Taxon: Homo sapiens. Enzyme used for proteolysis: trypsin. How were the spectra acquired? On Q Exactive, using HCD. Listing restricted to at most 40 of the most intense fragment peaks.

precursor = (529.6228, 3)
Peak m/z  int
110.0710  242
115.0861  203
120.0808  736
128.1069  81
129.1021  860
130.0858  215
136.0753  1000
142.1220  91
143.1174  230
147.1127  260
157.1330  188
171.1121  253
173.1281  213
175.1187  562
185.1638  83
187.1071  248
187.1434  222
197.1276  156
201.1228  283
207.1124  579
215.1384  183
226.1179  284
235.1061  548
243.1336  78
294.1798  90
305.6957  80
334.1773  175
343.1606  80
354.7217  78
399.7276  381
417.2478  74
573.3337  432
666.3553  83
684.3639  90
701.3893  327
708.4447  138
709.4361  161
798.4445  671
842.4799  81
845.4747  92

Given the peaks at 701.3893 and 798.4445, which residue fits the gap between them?
Difference 97.0552, in line with proline (P) (residue mass 97.0528).

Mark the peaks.
175.1187 -> y1 | 417.2478 -> y3 | 573.3337 -> y5 | 701.3893 -> y6 | 798.4445 -> y7 | 399.7276 -> y7++ | 235.1061 -> b2 | 334.1773 -> b3 | 684.3639 -> y6-NH3 | 207.1124 -> a2 | 143.1174 -> int. VA-CO | 171.1121 -> int. VA | 215.1384 -> int. LE-CO | 226.1179 -> int. PQ | 243.1336 -> int. LE | 343.1606 -> int. AVDG | 136.0753 -> Y immonium

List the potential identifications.
  AYVAVDGIPQGVLER [99%]

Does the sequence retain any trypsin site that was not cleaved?
None were missed.